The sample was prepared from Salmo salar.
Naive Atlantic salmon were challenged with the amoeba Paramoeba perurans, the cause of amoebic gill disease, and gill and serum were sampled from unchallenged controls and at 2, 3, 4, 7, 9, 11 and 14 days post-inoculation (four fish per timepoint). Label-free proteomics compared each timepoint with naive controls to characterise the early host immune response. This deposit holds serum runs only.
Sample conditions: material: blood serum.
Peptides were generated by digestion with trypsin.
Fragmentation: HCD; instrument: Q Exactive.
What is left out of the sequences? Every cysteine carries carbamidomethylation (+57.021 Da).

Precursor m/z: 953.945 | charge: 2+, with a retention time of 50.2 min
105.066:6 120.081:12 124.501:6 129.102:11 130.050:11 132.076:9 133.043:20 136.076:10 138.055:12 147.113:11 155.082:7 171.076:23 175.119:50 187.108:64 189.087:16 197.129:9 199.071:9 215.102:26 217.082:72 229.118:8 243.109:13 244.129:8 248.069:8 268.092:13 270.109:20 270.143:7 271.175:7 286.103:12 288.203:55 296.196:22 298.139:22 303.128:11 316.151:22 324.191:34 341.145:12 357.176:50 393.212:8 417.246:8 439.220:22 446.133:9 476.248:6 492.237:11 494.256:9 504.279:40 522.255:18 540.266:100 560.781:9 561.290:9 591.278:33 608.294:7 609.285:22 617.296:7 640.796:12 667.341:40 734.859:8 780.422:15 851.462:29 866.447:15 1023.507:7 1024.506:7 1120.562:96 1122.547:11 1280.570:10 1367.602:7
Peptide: [-17.0265]-QLVDTSCPGDALYSEIR
Probability: 0.99
Modifications: cyclisation to pyroglutamate on the N-terminus; Elemental formula: C81H127N21O30S; Bond coverage: 13 of 16; Protein: N-acetylmuramoyl-L-alanine amidase (LOC106564993, A0A1S3L7S4); Neutral mass: 1905.875 Da
Identified fragments: {"C(cam) immonium": 133.043, "Y immonium": 136.076, "internal-PG": 155.082, "internal-TS-H2O": 171.076, "y1": 175.119, "internal-VD-CO": 187.108, "internal-TS": 189.087, "a2": 197.129, "internal-DT-H2O": 199.071, "internal-VD": 215.102, "internal-DT": 217.082, "internal-SC": 248.069, "internal-PGD": 270.109, "y2-NH3": 271.175, "y2": 288.203, "a3": 296.196, "internal-VDT-H2O": 298.139, "internal-VDT": 316.151, "b3": 324.191, "internal-PGDA": 341.145, "internal-GDAL": 357.176, "y3": 417.246, "b4": 439.220, "y4": 504.279, "b5-H2O": 522.255, "b5": 540.266, "y10²⁺": 560.781, "b6-H2O": 609.285, "internal-PGDALY": 617.296, "y11²⁺": 640.796, "y5": 667.341, "y6": 780.422, "y7": 851.462, "y9": 1023.507, "y9 iso1": 1024.506, "y10": 1120.562}